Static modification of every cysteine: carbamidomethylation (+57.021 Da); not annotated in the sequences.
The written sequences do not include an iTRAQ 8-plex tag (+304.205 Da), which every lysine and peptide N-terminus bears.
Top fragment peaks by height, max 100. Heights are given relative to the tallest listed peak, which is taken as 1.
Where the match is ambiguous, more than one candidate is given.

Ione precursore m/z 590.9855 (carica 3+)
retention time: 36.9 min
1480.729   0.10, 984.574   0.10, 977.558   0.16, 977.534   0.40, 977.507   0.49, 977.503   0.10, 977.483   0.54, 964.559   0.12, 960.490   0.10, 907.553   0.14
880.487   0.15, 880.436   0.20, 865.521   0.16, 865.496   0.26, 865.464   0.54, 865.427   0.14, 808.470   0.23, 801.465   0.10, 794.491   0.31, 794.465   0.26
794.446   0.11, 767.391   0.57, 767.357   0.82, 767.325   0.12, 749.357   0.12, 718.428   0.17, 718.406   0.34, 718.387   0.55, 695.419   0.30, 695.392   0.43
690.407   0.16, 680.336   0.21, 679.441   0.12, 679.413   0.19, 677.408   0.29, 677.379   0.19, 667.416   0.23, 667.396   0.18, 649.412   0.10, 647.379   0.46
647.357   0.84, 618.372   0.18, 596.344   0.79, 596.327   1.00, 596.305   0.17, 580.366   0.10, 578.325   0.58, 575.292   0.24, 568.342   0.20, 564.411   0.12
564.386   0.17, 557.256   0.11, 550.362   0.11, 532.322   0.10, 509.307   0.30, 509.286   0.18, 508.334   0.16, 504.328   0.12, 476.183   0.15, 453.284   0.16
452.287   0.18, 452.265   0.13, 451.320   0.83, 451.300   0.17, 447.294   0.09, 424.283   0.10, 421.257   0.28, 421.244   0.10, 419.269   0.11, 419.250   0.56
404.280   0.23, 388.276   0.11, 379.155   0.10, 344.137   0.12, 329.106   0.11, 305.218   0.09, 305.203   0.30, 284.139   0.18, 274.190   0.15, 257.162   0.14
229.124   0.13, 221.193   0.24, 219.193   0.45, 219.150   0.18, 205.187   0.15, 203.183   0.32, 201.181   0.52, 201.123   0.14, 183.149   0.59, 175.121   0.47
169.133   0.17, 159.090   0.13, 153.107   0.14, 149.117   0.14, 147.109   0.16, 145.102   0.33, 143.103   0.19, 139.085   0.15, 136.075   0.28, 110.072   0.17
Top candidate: FGSVVPISGSDFVR, firm, 99%
Modifications: only the fixed ones
Chemical formula: C74[13C]7H127N20[15N]O23
Monoisotopic mass: 1769.9619 Da
Backbone bonds with an ion: 11 of 13
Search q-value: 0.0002
Precursor neutral mass: 1769.935 Da
Stretches of unproven order: G9-D11
Ions assigned: 175.12 y1, 257.16 y2-NH3, 274.19 y2, 305.22 tag ion, 421.26 y3, 424.28 a1, 452.29 b1, 509.31 b2, 557.26 int PISGSD, 568.34 a3, 578.33 b3-H2O, 596.33 b3, 667.42 a4, 677.38 b4-H2O, 680.34 y6, 695.39 b4, 749.36 y7-H2O, 767.36 y7, 794.47 b5, 880.44 y8, 960.49 y9-NH3, 977.51 y9

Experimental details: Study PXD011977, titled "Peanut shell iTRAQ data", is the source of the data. Source species: Arachis hypogaea. Enzymatic digestion was performed using trypsin. MS/MS acquired on TripleTOF 5600.